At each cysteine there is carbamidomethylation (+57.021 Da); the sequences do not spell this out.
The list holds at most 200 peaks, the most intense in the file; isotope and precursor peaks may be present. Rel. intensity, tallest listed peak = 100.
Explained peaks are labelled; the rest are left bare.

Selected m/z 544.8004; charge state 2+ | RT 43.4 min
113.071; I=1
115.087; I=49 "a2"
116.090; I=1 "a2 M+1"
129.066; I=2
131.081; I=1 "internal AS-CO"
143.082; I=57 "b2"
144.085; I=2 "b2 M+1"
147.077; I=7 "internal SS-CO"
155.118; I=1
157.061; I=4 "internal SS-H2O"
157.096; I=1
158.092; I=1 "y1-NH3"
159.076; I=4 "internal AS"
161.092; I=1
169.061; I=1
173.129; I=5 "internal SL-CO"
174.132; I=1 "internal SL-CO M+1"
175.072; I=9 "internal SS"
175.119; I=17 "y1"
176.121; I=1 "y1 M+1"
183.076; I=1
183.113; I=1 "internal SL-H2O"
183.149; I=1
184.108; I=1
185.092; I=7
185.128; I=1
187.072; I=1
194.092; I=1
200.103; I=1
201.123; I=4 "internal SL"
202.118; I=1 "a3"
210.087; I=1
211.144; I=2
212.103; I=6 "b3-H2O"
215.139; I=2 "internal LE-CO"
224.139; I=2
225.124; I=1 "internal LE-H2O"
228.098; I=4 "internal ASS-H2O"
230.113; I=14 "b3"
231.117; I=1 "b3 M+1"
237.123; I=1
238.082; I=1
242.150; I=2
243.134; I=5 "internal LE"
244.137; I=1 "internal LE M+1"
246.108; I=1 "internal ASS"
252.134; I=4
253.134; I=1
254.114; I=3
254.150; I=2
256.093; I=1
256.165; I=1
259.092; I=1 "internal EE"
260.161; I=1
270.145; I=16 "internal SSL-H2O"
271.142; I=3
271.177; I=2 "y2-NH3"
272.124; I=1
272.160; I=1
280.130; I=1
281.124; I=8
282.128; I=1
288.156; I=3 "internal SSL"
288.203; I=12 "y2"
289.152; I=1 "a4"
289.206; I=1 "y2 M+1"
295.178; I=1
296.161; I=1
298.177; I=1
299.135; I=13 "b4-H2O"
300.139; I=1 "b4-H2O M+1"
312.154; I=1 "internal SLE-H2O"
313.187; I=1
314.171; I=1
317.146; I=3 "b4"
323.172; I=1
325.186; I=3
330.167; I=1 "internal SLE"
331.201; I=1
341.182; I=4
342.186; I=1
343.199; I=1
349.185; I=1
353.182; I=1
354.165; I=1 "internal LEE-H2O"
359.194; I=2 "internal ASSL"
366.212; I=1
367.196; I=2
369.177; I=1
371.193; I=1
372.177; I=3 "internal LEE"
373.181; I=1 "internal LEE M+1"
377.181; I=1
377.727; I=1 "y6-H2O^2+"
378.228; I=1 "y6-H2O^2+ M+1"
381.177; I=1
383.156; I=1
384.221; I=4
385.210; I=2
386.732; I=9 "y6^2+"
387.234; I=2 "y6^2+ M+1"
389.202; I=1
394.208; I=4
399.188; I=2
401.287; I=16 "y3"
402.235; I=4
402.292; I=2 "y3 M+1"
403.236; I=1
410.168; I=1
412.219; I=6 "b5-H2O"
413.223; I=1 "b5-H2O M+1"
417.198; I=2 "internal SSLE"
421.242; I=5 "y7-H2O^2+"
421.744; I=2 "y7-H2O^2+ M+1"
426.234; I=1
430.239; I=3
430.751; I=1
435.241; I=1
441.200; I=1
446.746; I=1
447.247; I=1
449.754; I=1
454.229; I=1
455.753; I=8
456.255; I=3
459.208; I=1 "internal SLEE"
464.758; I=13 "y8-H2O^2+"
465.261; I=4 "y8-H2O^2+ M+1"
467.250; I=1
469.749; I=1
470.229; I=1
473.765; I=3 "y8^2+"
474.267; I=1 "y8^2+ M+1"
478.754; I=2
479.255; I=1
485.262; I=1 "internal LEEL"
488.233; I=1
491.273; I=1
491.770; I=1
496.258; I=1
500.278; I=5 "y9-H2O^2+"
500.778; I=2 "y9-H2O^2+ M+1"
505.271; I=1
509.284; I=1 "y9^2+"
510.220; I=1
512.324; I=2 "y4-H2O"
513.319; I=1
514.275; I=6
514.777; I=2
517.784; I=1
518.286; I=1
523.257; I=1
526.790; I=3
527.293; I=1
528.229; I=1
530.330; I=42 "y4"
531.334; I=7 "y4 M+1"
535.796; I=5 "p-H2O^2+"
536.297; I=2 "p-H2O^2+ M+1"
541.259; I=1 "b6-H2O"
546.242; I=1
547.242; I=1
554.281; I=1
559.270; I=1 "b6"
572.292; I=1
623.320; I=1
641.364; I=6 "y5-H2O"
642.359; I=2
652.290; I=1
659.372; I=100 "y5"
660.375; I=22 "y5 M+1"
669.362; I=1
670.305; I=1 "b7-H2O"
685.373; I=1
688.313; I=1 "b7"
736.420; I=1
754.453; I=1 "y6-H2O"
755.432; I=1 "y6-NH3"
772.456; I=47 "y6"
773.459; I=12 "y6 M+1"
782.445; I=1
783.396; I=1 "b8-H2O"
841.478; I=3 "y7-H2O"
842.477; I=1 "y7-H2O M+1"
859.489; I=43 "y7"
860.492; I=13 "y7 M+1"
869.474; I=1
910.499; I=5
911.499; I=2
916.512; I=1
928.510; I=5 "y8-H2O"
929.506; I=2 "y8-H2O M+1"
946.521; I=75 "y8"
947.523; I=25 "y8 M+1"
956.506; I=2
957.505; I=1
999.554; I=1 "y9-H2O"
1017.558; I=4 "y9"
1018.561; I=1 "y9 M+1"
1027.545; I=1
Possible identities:
1) AASSLEELLR 0.99
Chemical formula: C46H81N13O17
Precursor error: -1.0 ppm
Intensity explained: 83%
Precursor neutral mass: 1087.586 Da
Residues whose order the peaks leave open: none

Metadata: Recorded for this sample: run type: standard. Fragmented by HCD. These are synthetic peptides, not a digest.